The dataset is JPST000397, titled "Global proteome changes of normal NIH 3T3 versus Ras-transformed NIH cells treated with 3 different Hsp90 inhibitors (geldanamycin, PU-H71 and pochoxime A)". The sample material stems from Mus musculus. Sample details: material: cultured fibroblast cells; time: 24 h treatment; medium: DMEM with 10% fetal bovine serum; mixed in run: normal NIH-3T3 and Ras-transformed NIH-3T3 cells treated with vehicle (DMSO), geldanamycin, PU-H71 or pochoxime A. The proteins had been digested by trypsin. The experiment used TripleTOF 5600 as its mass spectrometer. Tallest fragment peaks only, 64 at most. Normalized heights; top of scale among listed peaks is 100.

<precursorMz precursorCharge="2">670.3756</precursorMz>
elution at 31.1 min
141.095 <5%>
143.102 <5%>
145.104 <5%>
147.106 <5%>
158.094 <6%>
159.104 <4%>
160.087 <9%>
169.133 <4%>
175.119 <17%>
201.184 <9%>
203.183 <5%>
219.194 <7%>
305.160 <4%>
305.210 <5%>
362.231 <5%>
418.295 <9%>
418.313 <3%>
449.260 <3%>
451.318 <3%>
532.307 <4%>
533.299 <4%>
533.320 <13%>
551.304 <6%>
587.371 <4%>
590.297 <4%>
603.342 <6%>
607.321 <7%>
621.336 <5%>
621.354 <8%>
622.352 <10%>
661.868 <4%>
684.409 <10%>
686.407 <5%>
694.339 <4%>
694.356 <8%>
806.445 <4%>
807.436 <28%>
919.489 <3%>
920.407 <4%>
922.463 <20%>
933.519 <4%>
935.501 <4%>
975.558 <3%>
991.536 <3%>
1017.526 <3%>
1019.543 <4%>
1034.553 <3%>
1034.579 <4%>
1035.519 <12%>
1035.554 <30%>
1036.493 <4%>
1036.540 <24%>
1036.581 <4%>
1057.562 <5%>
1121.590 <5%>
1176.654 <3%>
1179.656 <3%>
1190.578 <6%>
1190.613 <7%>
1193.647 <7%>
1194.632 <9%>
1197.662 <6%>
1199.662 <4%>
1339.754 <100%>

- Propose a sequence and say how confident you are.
  [iTRAQ8plex]-IDISPSTFR 0.99

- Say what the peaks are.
    158.094 y1-NH3
  175.119 y1
  305.160 y2-NH3
  418.295 b1
  533.320 b2
  590.297 y5-NH3
  607.321 y5
  661.868 p-NH3(2+)
  694.356 y6
  807.436 y7
  922.463 y8
  1339.754 p